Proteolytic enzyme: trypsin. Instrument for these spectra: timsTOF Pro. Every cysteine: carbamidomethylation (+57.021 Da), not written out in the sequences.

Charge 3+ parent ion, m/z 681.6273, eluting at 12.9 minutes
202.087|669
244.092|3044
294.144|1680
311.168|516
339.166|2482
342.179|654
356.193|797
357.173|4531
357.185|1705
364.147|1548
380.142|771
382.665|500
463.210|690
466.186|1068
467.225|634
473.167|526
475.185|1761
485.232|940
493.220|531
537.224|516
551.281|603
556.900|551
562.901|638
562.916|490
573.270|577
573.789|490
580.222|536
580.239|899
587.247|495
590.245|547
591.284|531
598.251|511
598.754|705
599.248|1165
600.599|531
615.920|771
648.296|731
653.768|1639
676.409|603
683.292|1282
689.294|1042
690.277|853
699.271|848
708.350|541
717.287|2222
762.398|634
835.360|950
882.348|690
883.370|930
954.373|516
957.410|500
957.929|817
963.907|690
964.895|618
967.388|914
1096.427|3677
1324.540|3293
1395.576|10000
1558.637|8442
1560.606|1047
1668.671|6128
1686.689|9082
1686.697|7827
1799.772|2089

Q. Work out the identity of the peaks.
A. 466.19 = y3, 580.24 = y4, 717.29 = y5, 967.39 = y7, 1096.43 = y8, 598.25 = y9^2, 1324.54 = y10, 1395.58 = y11, 1558.64 = y12, 1686.70 = y13, 562.90 = y13^3, 1799.77 = y14, 600.60 = y14^3, 957.41 = y15^2, 244.09 = b2, 357.17 = b3, 485.23 = b4, 648.30 = b5, 475.19 = y7-H2O^2, 653.77 = y10-H2O^2, 689.29 = y11-H2O^2, 1668.67 = y13-H2O, 339.17 = b3-H2O, 467.23 = b4-H2O, 356.19 = int. NIQ, 364.15 = int. YAE, 380.14 = int. ESY, 598.75 = y9^2+i

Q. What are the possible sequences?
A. ENIQYAEVESYHNMCR
Confidence: near certain